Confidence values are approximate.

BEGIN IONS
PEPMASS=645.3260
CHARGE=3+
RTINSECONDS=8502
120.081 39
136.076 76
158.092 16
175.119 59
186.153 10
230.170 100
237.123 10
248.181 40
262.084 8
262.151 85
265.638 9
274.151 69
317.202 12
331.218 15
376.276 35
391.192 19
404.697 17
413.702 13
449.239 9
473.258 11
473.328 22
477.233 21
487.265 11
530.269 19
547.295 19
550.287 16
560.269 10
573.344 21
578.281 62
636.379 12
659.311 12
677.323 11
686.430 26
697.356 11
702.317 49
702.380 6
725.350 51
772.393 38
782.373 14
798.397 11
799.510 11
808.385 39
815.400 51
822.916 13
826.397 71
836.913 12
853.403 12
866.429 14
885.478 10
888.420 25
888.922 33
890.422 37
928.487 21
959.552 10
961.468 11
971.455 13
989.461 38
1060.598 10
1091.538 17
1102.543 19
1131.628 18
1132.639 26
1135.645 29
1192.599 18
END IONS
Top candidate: (tmt)-SC(cam)TFTYLLGDRESR - 99%
Chemical formula: C80[13C]4H133N22[15N]O27S | Theoretical neutral mass: 1932.9567 Da | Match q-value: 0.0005 | Protein match: Persulfide dioxygenase ETHE1, mitochondrial (ETHE1, O95571) | Protein positions: 33-46 | Taxon: Homo sapiens | Observed mass: 1932.956 Da | Order not fixed by the main ion series: L8-D10
Ions assigned: 120.081 [F immonium]; 136.076 [Y immonium]; 158.092 [y1-NH3]; 175.119 [y1]; 230.170 [intact tag]; 262.084 [internal C(cam)T]; 262.151 [y2]; 265.638 [y4-NH3++]; 274.151 [y4++]; 317.202 [b1]; 391.192 [y3]; 449.239 [a2]; 473.258 [y8++]; 477.233 [b2]; 530.269 [y4-NH3]; 547.295 [y4]; 550.287 [a3]; 560.269 [b3-H2O]; 578.281 [b3]; 697.356 [a4]; 702.317 [y6-NH3]; 725.350 [b4]; 772.393 [b11++]; 798.397 [a5]; 808.385 [b5-H2O]; 815.400 [y7-NH3]; 826.397 [b5]; 836.913 [b12++]; 928.487 [y8-NH3]; 961.468 [a6]; 971.455 [b6-H2O]; 989.461 [b6]; 1091.538 [y9-NH3]; 1102.543 [b7]; 1192.599 [y10-NH3]

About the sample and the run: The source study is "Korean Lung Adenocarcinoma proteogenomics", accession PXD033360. The sample is from Homo sapiens. Sample details: material: lung tissue; clinical group: never-smoker lung adenocarcinoma without EGFR or ALK alteration; extract: tryptic peptides, high-pH reversed-phase fraction, global proteome; fraction: 8. The peptides result from digestion with trypsin. How were the spectra acquired? On Q Exactive, using HCD.